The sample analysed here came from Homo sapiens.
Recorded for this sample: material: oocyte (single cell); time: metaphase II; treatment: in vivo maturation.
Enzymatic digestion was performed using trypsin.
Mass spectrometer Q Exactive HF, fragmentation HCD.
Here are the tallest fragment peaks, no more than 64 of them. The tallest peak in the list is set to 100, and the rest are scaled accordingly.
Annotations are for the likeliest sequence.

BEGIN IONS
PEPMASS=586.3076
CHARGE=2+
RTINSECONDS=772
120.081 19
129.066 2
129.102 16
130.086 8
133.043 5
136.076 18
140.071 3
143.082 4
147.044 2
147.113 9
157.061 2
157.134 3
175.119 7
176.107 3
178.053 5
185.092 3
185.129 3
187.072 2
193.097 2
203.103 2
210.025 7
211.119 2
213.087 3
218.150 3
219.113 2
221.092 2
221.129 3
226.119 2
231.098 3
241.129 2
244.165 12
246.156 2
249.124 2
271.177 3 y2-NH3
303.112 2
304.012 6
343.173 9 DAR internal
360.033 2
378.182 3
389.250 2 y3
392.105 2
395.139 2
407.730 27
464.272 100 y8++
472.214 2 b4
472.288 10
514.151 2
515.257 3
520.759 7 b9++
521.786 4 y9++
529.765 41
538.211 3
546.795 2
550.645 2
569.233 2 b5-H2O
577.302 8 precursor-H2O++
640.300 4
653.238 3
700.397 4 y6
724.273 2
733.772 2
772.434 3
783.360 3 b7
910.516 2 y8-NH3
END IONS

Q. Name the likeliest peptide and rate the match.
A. EDARDPVTRL - fairly confident

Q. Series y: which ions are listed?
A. y3, y6, y8 and y9.